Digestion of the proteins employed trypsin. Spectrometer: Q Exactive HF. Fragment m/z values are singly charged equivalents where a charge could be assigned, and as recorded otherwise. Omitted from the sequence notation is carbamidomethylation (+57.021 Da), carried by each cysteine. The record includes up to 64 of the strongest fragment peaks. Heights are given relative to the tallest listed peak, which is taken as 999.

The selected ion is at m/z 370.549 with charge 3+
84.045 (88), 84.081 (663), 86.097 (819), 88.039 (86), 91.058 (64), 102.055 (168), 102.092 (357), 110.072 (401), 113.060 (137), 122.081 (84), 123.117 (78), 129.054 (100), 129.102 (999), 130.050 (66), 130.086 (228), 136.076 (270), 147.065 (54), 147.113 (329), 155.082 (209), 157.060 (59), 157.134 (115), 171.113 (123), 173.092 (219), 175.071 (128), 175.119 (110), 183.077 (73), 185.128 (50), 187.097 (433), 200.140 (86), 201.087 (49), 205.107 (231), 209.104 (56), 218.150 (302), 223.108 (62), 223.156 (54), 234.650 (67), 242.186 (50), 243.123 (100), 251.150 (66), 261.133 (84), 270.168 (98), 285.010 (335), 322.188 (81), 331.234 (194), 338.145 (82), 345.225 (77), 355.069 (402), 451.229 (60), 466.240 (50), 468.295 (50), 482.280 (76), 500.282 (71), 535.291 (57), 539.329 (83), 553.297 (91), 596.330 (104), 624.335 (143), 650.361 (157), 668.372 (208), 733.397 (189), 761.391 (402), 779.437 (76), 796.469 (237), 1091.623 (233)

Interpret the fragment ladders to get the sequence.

Converting the precursor at m/z 370.549 (3+) to neutral mass gives 1108.625 Da.

y series, reading in from the C-terminus, initial value water plus a proton (19.018):
y1 147.113: +128.095 = K
y2 218.150: +71.037 = A
y3 331.234: +113.084 = L/I
y4 468.295: +137.061 = H
y5 539.329: +71.034 = A
y6 668.372: +129.043 = E
y7 796.469: +128.097 = K
What remains between the final y ion and the whole peptide (MH+)? 313.16 = an open gap

Sequence with mass gaps: [313.16 Da]KEAHLAK. Leu and Ile weigh the same, so both are written L.

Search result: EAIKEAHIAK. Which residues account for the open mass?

313.16 Da is EAI, whose residues add up to 313.164.
Total: 1108.624 Da calculated, 1108.625 Da from the precursor.

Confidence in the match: confident, 99%
Annotated peaks: 147.113 = y1+, 218.150 = y2+, 331.234 = y3+, 468.295 = y4+, 234.650 = y4++, 539.329 = y5+, 270.168 = y5++, 668.372 = y6+, 796.469 = y7+, 201.087 = b2+, 129.102 = y1-H2O+, 130.086 = y1-NH3+, 200.140 = y2-H2O+, 650.361 = y6-H2O+, 779.437 = y7-NH3+, 482.280 = y9-NH3++, 183.077 = b2-H2O+, 553.297 = b5-H2O+, 624.335 = b6-H2O+, 761.391 = b7-H2O+, 102.055 = a1+, 173.092 = a2+, 322.188 = internal AHI, 338.145 = internal EAH, 451.229 = internal EAHI, 466.240 = internal KEAH, 84.045 = immonium E-H2O, 84.081 = immonium K-NH3, 86.097 = immonium L/I, 110.072 = immonium H